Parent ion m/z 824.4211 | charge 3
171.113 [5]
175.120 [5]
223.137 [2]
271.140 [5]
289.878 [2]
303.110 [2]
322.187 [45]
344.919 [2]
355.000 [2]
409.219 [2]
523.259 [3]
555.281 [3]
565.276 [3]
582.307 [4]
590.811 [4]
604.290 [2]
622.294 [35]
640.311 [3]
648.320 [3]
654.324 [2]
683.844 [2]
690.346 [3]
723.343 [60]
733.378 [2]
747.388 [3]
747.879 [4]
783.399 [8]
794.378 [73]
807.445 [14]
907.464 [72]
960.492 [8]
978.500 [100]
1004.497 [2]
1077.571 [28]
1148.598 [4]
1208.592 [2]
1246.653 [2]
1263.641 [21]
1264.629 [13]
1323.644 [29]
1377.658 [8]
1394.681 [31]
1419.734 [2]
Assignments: 175.120 = y1, 322.187 = y2, 565.276 = y4, 622.294 = y5, 723.343 = y6, 794.378 = y7, 907.464 = y8, 978.500 = y9, 1077.571 = y10, 1148.598 = y11, 1263.641 = y12, 1419.734 = y14, 171.113 = b2, 409.219 = b4, 523.259 = b5, 807.445 = b8, 555.281 = b11²⁺, 1323.644 = b13, 1394.681 = b14, 747.388 = b15²⁺, 604.290 = y5-H2O, 960.492 = y9-H2O, 1377.658 = b14-NH3, 271.140 = int(NGV), 303.110 = int(MNG)
Leading candidate: AVTHNKGVMNGVDAVALATGQDFR 99%
Formula: C105H171N33O34S; Precursor error: +1.1 ppm; Explained intensity: 90%; Protein match: 3-hydroxy-3-methylglutaryl coenzyme A reductase (mvaA, A0A060HJ69); Location: 252-275; Organism: Nitrososphaera viennensis

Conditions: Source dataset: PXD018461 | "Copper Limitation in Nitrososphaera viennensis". Biological source: Nitrososphaera viennensis EN76. The sample: strain: EN76; material: cells; treatment: copper limitation (TETA chelator); time: 13 days; extract: TRIzol protein extract. The peptides come from proteins digested with trypsin. Instrument | Q Exactive Plus. These are deconvoluted peaks, so an ion of higher charge, the precursor included, can appear at its 1+ m/z.